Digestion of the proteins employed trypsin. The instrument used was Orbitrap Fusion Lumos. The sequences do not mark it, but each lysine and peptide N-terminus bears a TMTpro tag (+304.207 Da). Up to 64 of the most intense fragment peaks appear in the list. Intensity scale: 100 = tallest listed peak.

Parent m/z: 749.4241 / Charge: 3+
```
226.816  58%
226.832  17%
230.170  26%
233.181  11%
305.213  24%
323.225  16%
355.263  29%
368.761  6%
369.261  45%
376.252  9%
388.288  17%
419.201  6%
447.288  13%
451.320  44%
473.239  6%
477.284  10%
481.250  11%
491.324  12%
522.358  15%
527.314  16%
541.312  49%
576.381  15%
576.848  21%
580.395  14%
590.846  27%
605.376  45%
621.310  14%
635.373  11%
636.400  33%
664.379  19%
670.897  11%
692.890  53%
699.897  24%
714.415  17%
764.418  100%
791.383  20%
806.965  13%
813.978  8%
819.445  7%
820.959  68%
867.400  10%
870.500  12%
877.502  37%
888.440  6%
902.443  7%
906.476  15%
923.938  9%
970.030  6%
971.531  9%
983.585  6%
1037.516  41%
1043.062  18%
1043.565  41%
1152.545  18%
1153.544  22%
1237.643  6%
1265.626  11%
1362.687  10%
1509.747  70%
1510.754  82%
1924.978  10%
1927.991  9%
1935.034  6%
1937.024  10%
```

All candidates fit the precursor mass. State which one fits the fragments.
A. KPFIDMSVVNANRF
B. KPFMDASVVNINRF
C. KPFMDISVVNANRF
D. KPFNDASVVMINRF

A. The b and y ions that match come to 13 for A, 4 for B, 10 for C and 4 for D.

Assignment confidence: 0.99
Annotation: {"621.310": "y5", "819.445": "y7 +VV", "906.476": "y8 +S", "1037.516": "y9 +M", "1152.545": "y10 +D", "1265.626": "y11 +I", "1509.747": "y13 +PF", "369.261": "b1^2 +K", "491.324": "b3^2 +PF", "605.376": "b5^2 +ID", "670.897": "b6^2 +M", "714.415": "b7^2 +S", "870.500": "b10^2 +VVN", "419.201": "y3-17", "473.239": "int. PFID", "305.213": "tag ion", "1153.544": "y10+i", "1510.754": "y13+i"}